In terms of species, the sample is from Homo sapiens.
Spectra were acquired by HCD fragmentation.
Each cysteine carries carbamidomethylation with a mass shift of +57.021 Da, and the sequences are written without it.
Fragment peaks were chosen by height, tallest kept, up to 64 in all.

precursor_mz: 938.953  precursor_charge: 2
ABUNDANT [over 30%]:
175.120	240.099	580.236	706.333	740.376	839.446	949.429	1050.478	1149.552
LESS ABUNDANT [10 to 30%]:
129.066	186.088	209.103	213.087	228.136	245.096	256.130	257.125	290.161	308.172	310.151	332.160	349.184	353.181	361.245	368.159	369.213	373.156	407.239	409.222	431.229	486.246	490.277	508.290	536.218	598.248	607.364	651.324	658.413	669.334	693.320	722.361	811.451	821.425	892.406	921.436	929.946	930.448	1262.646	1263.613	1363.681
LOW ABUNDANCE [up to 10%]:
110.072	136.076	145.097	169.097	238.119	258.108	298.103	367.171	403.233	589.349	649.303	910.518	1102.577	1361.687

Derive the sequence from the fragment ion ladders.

The precursor is at m/z 938.953, its charge is 2+, and its neutral mass is 1875.891 Da.

y ladder, starting at 19.018 for water plus a proton, read from the C-terminus:
y1 175.120: +156.102 = R
y3 349.184: +174.064 = a gap consistent with S + S
y4 486.246: +137.062 = H
y5 649.303: +163.057 = Y
y6 706.333: +57.030 = G
y7 892.406: +186.073 = W
y8 949.429: +57.023 = G
y9 1050.478: +101.049 = T
y10 1149.552: +99.074 = V
y11 1262.646: +113.094 = L/I
y12 1363.681: +101.035 = T
End of the y ladder to MH+: 513.22 = residues left unassigned

So far the sequence reads {513.22}TLVTGWGYH{174.064}R, with masses in place of the unread parts. L stands for leucine or isoleucine, which have the same mass.

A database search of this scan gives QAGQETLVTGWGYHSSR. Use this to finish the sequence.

513.22 Da is QAGQE, whose residues add up to 513.218.
174.064 Da is SS, whose residues add up to 174.064.
The whole peptide comes to 1875.886 Da, against 1875.891 measured.

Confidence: confident, 99%
Fragment matches: 110.072 -> Imm-H; 129.066 -> internal AG; 136.076 -> Imm-Y; 175.120 -> y1; 186.088 -> internal GQ; 240.099 -> b3-NH3; 257.125 -> b3; 258.108 -> internal QE; 332.160 -> y3-NH3; 349.184 -> y3; 367.171 -> b4-H2O; 368.159 -> b4-NH3; 486.246 -> y4; 598.248 -> b6-NH3; 649.303 -> y5; 706.333 -> y6; 892.406 -> y7; 929.946 -> parent-H2O 2+; 930.448 -> parent-NH3 2+; 949.429 -> y8; 1050.478 -> y9; 1149.552 -> y10; 1262.646 -> y11; 1363.681 -> y12